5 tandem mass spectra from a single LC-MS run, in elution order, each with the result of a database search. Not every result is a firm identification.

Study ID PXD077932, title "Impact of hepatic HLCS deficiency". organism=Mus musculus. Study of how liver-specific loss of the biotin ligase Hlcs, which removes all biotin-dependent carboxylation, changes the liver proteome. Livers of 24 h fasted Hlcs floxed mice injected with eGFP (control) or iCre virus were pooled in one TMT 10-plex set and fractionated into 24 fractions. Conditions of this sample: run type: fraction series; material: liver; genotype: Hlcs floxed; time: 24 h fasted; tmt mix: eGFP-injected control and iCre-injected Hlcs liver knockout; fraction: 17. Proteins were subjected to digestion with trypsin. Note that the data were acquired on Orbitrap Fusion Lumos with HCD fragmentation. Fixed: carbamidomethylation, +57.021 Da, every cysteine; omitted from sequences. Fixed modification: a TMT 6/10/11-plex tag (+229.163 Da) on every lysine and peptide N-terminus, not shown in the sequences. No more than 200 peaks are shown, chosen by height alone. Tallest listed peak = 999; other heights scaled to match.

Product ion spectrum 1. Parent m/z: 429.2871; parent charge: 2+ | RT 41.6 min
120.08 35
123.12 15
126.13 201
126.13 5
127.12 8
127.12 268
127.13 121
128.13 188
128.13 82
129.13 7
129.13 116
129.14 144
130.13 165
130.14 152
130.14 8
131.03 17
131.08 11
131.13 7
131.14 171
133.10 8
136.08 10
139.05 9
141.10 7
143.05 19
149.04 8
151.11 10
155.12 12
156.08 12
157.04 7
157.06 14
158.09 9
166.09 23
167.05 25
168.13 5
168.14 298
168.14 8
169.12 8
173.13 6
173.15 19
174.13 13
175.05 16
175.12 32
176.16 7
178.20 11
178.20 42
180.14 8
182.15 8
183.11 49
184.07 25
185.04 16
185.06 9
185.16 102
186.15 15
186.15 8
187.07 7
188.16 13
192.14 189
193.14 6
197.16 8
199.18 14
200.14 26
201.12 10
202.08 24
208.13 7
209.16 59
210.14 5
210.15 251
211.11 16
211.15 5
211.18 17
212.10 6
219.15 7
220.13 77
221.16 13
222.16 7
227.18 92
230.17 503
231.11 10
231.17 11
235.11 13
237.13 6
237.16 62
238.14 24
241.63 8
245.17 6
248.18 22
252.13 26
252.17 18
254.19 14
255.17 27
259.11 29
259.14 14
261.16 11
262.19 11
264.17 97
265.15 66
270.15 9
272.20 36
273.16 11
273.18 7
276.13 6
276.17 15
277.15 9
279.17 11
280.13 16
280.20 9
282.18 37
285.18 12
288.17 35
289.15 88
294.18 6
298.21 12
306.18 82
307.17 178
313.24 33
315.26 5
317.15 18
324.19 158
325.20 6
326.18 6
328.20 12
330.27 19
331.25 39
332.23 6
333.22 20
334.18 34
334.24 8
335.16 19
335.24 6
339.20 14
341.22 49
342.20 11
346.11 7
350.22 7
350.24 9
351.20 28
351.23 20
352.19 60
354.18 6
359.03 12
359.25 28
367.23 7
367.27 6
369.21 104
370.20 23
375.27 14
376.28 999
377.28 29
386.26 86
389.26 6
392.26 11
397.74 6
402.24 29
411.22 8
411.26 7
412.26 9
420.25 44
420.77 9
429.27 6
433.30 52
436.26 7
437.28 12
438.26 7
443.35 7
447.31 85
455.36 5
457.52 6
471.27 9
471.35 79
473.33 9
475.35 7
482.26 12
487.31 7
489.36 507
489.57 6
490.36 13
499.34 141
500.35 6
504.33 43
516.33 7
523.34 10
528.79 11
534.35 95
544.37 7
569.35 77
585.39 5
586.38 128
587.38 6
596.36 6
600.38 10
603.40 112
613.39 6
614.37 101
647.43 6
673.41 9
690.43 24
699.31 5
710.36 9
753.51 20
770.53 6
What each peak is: no assignments
Call: unidentified

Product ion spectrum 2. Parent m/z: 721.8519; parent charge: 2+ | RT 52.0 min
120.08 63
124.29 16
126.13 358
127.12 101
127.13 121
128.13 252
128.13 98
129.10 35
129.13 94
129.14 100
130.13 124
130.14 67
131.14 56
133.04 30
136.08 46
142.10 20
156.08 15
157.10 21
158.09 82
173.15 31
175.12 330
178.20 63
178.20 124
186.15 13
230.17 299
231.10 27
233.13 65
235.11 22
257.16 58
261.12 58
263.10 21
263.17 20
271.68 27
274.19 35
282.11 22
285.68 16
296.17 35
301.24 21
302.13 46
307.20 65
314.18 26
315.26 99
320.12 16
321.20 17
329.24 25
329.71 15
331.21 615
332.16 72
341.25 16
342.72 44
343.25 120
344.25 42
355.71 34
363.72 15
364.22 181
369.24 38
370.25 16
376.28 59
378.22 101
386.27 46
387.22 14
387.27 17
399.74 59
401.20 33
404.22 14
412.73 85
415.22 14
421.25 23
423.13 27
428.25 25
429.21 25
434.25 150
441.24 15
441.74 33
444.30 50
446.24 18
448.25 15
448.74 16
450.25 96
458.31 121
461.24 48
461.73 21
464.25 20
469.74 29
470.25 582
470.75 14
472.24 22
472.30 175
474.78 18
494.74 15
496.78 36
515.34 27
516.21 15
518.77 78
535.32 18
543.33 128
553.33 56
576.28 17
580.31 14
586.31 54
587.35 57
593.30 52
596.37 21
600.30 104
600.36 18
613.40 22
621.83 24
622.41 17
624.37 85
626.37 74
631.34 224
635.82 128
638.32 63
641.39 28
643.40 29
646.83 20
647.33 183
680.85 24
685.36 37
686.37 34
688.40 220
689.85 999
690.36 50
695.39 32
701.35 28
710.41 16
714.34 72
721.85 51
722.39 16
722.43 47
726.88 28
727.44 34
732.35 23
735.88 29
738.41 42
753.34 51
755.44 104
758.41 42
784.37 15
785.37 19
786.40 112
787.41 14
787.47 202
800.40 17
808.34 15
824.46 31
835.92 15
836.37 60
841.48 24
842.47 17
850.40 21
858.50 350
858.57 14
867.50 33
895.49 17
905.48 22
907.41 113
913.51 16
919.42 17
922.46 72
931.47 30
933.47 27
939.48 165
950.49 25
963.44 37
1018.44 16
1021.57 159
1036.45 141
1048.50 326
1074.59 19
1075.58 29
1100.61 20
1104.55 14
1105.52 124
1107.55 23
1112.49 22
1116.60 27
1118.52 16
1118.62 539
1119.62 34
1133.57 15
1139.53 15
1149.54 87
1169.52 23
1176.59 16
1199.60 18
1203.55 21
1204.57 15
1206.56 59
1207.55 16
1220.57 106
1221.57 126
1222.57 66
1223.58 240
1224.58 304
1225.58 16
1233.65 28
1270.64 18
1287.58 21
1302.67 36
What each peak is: parent-CH4SO²⁺ 689.85, y3 331.21, tag reporter 126.13, y1 175.12, b7-CH4SO 1048.50, cleaved tag 230.17, tag reporter 128.13, b2 472.30, y9-CH4SO 1036.45, b3 543.33, b8-CH4SO 1105.52, tag reporter 130.13, tag reporter 127.13, b1 343.25, y8-CH4SO 907.41, b5-CH4SO 786.40, tag reporter 127.12, tag reporter 129.14, a1 315.26, tag reporter 128.13, tag reporter 129.13, y1-NH3 158.09, b4-CH4SO 626.37, tag reporter 130.14, imm(F) 120.08, y7-CH4SO 836.37, y2-NH3 257.16, tag reporter 131.14, y5 593.30, y6 753.34, parent²⁺ 721.85, a2 444.30, y2 274.19, imm(C(cam)) 133.04, a3 515.34, b6-CH4SO 933.47, y3-NH3 314.18, y4-NH3 429.21, b8 1169.52, b7 1112.49, b5 850.40, y4 446.24, y5-NH3 576.28, b5-CH4SO 13C 787.41
Call: LEAM[+15.9949]CFDGVR
Posterior probability: 90%
Mass error: -0.3 ppm
Cleavages seen: 9 of 9

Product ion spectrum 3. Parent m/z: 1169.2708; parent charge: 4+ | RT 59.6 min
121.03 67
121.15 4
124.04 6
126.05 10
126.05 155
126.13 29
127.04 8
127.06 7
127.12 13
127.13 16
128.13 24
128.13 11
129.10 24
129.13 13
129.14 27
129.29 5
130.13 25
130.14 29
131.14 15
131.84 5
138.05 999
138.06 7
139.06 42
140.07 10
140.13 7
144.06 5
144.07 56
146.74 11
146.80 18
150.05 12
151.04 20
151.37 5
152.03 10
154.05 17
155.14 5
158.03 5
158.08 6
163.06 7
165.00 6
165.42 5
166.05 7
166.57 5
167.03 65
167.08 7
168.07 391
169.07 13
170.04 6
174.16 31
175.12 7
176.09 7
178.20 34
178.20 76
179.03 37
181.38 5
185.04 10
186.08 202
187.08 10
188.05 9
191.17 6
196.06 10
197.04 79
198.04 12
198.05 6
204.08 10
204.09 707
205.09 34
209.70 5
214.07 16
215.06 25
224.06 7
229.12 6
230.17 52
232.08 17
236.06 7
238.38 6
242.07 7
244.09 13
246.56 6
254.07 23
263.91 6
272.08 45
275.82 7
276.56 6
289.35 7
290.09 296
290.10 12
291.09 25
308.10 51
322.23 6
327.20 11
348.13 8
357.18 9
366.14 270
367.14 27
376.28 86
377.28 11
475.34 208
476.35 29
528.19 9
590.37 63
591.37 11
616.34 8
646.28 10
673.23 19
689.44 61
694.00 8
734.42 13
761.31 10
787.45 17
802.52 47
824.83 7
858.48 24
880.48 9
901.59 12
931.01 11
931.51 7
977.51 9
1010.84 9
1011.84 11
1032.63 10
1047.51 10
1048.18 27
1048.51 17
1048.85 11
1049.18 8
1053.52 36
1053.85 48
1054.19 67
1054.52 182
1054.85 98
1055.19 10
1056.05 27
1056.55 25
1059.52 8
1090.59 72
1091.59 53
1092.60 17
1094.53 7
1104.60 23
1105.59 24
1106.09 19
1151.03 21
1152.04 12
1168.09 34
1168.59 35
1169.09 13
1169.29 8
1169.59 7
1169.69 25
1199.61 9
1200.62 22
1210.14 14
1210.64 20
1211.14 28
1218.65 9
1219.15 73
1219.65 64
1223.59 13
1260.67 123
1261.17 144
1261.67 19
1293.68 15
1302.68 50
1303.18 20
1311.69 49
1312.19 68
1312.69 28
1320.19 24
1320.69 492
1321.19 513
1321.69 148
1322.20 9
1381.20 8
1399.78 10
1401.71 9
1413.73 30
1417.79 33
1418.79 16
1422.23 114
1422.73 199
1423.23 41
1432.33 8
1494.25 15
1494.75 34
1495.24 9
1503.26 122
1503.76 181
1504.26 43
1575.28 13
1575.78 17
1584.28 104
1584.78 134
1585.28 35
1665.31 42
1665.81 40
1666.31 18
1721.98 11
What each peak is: no assignments
Call: no reliable match

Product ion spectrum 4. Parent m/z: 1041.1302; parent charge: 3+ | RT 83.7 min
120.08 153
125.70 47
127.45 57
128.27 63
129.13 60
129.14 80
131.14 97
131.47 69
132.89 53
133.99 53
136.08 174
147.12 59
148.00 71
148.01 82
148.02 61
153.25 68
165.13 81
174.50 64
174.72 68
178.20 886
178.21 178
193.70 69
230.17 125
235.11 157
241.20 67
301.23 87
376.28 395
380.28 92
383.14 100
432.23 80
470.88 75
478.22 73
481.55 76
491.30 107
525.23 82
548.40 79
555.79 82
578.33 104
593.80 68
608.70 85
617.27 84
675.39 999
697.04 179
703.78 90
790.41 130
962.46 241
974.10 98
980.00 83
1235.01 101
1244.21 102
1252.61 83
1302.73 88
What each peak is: no assignments
Call: unidentified

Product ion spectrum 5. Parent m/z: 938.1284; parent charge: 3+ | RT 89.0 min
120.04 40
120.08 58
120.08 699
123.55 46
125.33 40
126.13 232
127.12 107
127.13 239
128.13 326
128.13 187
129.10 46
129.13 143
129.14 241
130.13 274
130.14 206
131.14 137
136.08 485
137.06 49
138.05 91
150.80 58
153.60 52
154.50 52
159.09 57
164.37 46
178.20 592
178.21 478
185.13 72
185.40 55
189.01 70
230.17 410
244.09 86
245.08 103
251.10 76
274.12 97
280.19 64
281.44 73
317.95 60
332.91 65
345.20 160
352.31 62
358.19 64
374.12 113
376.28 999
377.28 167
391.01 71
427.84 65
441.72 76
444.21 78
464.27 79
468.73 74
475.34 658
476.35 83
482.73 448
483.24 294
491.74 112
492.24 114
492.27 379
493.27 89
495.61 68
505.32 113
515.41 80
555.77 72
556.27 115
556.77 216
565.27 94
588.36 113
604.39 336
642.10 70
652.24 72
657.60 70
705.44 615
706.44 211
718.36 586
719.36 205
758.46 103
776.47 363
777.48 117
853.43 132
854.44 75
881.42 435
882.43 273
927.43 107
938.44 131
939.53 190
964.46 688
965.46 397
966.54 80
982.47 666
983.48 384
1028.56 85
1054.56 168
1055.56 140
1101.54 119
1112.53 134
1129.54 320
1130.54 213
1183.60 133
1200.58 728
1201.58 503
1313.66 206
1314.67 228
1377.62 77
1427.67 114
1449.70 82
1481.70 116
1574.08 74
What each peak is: no assignments
Call: unknown
Some peaks fit a peptide that may have been co-isolated: DFPEYTFAIADEEDYATEVK, charge 3, m/z 937.79; its peaks: y1 376.28, y2 475.34, b2 492.27, y3 604.39, y4 705.44, b4 718.36, y5 776.47, b5 881.42, y6 939.53, b6 982.47, y7 1054.56, b7 1129.54, y8 1183.60, b8 1200.58, b9 1313.66, y10 1427.67